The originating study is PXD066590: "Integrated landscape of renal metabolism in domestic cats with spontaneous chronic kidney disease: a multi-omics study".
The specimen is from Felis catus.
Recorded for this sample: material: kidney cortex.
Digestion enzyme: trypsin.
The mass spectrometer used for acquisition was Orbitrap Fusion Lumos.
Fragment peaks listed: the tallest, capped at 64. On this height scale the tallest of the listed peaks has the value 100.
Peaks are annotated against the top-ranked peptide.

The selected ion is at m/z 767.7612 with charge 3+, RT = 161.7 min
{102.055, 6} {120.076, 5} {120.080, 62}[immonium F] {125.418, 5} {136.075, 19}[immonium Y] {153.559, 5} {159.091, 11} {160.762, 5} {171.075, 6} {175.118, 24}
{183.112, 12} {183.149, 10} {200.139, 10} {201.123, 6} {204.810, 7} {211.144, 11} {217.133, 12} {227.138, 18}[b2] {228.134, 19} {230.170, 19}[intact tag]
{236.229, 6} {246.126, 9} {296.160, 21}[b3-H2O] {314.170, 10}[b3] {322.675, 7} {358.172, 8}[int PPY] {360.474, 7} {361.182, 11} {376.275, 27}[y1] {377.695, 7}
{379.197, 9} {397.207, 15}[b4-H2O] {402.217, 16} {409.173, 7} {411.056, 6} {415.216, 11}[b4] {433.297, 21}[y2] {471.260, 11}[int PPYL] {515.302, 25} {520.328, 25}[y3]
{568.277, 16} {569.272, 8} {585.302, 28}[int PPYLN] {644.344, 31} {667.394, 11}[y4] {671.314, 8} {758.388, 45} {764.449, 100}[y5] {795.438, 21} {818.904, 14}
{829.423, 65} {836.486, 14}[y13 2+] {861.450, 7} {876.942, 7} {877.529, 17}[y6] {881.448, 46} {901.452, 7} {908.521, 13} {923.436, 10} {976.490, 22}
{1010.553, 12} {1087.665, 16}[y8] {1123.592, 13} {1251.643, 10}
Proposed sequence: [+42.0106]-ALSTSQPPYLNPIIPFSGK[+229.1629] (99%)
Mods: acetylation on the N-terminus and a TMT 6/10/11-plex tag on K19; Theoretical neutral mass: 2300.2619 Da; Precursor mass error: -0.1 ppm; Backbone bonds with an ion: 11 of 18